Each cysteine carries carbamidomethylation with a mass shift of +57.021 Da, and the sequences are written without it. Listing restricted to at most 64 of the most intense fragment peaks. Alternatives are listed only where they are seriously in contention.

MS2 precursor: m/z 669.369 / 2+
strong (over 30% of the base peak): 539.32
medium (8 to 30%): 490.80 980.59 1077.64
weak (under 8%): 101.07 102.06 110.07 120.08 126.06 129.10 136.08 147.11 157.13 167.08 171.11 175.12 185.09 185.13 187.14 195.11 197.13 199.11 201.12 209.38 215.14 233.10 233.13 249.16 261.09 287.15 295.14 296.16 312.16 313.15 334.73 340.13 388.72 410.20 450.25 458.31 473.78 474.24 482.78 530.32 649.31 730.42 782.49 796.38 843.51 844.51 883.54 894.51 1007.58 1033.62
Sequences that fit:
1. EMPPTNPIRLGL, 99%
Modifications: none
Explained intensity: 73%
Cleavages seen: 6 of 11
Protein: 14-3-3 protein sigma (SFN, P31947)
Residues: 161-172
Taxon: Homo sapiens
Fragment assignments: a1 = 102.06 | y2-H2O = 171.11 | internal PP = 195.11 | internal PT = 199.11 | a2 = 233.10 | b2 = 261.09 | internal PTN-H2O = 295.14 | internal PPT = 296.16 | internal PTN = 313.15 | y6 2+ = 334.73 | b3-H2O = 340.13 | internal PPTN = 410.20 | y4 = 458.31 | y9 2+ = 490.80 | y10-H2O 2+ = 530.32 | y10 2+ = 539.32 | y7 = 782.49 | y8 = 883.54 | y9 = 980.59 | y10 = 1077.64

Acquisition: Sample origin: Homo sapiens. Sample details: material: stimulated saliva; extract: LysC and trypsin digest; method: nano-LC C18 reversed phase, Q Exactive HF, top12 DDA HCD. These are HCD spectra.